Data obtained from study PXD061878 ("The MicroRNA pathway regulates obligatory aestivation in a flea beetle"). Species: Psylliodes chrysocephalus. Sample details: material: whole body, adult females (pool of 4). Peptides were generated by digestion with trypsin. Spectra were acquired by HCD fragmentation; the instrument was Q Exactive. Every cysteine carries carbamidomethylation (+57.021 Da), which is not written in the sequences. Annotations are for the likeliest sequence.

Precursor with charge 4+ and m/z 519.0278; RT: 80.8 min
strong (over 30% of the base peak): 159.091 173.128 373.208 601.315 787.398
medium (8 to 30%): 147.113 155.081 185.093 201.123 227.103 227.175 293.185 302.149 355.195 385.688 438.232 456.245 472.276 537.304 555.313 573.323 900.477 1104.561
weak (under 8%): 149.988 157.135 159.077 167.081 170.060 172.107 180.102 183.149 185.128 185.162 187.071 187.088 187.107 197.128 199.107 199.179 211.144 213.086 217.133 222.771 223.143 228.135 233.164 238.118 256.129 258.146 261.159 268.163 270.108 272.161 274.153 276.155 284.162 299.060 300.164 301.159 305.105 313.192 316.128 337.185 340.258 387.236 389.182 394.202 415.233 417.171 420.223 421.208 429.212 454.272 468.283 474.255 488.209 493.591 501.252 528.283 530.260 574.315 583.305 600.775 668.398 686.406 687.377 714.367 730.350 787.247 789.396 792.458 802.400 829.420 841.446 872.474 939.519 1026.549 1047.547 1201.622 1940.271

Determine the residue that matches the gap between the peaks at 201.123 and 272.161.
Taking the difference yields 71.038, in agreement with alanine (A), residue mass 71.037.

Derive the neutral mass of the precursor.
2072.082 Da [(m/z − 1.00728) × 4].

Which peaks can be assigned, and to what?
y1: 147.113
internal PG: 155.081
internal LA-CO: 157.135
internal AD-CO: 159.077
imm(W): 159.091
a2: 173.128
internal DP-CO: 185.093
internal LA: 185.128
internal AD: 187.071
y3 2+: 187.107
internal VP: 197.128
internal PE-CO: 199.107
b2: 201.123
internal DP: 213.086
internal PE: 227.103
internal FL-CO: 233.164
y2-H2O: 258.146
internal FL: 261.159
internal DPG: 270.108
b3: 272.161
y2: 276.155
y5 2+: 301.159
internal PGF: 302.149
internal WE: 316.128
b4-H2O: 355.195
b4: 373.208
y6-NH3 2+: 385.688
y6 2+: 394.202
internal PGFL: 415.233
internal LWE: 429.212
y4-H2O: 454.272
b5-H2O: 456.245
y4: 472.276
b5: 474.255
internal LWEV: 528.283
b6-H2O: 555.313
b6: 573.323
y5-H2O: 583.305
y5: 601.315
b7-H2O: 668.398
b7: 686.406
internal PGFLWE: 730.350
y6: 787.398
b9: 872.474
y7: 900.477
b11: 1026.549
y8: 1047.547
y9: 1104.561
y10: 1201.622

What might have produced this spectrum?
SLATTVLADPGFLWEVPEK 0.99

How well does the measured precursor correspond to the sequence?
Taking 519.0280 as the calculated m/z, the error equals -0.4 ppm.

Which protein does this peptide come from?
Fatty acid synthase (PSYICH_LOCUS15116, A0A9P0DBQ1), residues 1512 to 1530.

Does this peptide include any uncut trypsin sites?
None were missed.

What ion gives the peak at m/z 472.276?
The m/z 472.276 peak is y4, meaning the last 4 residues (VPEK), charge 1+.